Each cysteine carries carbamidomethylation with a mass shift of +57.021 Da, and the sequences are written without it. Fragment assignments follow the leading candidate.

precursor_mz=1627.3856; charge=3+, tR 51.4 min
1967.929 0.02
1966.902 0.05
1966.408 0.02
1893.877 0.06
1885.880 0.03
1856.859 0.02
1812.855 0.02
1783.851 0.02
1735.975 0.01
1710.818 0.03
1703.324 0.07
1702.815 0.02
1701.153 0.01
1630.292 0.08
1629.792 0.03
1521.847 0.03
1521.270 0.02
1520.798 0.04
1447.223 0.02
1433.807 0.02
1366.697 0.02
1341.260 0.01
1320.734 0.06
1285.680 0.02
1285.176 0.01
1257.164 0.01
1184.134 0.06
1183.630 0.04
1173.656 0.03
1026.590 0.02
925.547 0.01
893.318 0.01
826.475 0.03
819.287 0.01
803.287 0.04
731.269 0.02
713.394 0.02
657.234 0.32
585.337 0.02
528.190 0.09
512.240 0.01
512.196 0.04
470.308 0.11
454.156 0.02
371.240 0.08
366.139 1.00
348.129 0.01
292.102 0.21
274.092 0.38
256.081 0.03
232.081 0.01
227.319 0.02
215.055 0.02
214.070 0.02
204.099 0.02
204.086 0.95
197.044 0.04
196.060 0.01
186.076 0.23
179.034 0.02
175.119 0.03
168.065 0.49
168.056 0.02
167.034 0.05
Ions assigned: {"175.119": "y1", "371.240": "y3", "470.308": "y4", "585.337": "y5", "713.394": "y6", "826.475": "y7", "925.547": "y8", "1026.590": "y9", "1173.656": "y10", "1320.734": "y11", "1433.807": "y12", "512.240": "b5-H2O", "168.065": "ox HexNAc-2H2O", "186.076": "ox HexNAc-H2O", "204.086": "ox HexNAc", "274.092": "ox NeuAc-H2O", "292.102": "ox NeuAc", "366.139": "ox HexHexNAc", "512.196": "ox HexHexNAcFuc", "528.190": "ox Hex2HexNAc", "657.234": "ox HexHexNAcNeuAc", "1183.630": "Y1^2", "1285.176": "Y2^2", "1447.223": "Y4^2", "1184.134": "Y1^2 isotope", "1285.680": "Y2^2 isotope"}
Top hit: VSN[Glycan:HexNAc5Hex6Fuc1NeuAc2]QTLSLFFTVLQDVPVR as its M+1 isotope [good, 90%]
PTMs: an N-glycan of composition HexNAc5Hex6Fuc1NeuAc2 on N3 | Theoretical neutral mass: 4878.1361 Da | Share of listed intensity explained: 82% | Precursor neutral mass: 4879.135 Da (M+1 peak) | Order not fixed by the main ion series: V1-S7, P17-V18

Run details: Sample conditions: material: plasma. The digesting enzyme was trypsin. MS2 fragmentation method: HCD.